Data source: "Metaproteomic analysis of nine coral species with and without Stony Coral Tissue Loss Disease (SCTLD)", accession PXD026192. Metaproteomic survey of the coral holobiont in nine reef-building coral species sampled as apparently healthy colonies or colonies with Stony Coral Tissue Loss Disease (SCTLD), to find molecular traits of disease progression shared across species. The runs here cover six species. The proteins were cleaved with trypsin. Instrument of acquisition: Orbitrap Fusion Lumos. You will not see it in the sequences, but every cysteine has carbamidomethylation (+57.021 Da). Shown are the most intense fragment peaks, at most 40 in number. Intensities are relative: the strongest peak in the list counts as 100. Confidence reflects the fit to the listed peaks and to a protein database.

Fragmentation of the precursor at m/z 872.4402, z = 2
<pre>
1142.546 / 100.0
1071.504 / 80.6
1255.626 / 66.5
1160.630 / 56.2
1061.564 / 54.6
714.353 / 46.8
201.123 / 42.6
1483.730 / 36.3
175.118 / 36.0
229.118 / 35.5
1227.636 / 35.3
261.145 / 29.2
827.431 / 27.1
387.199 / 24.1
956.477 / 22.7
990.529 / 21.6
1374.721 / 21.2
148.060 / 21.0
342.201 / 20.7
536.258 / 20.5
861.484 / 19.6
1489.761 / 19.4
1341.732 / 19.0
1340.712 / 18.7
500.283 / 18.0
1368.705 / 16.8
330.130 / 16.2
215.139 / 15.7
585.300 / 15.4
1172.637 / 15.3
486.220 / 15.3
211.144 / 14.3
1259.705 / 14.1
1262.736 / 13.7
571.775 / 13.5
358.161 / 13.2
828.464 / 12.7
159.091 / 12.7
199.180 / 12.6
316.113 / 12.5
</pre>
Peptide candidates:
1. NRLNSELEDALIDLE: 99%
Mods: none
Elemental formula: C73H122N20O29
Theoretical neutral mass: 1742.8687 Da
Precursor mass error: -1.6 ppm
Intensity explained: 61%
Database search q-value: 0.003
Observed mass: 1742.866 Da
Peptide ends: one end was not made by the enzyme
Stretches of unproven order: N1-S5
Assignments: {"y1": 148.060, "y2": 261.145, "b5": 585.300, "b6": 714.353, "b7": 827.431, "b8": 956.477, "b9": 1071.504, "b9^2+": 536.258, "b10": 1142.546, "b10^2+": 571.775, "b11": 1255.626, "b12": 1368.705, "b13": 1483.730, "y3-18": 358.161, "a11": 1227.636, "a12": 1340.712, "int(ID-28)": 201.123, "int(ID)": 229.118, "int(EDA)": 316.113, "int(LID)": 342.201}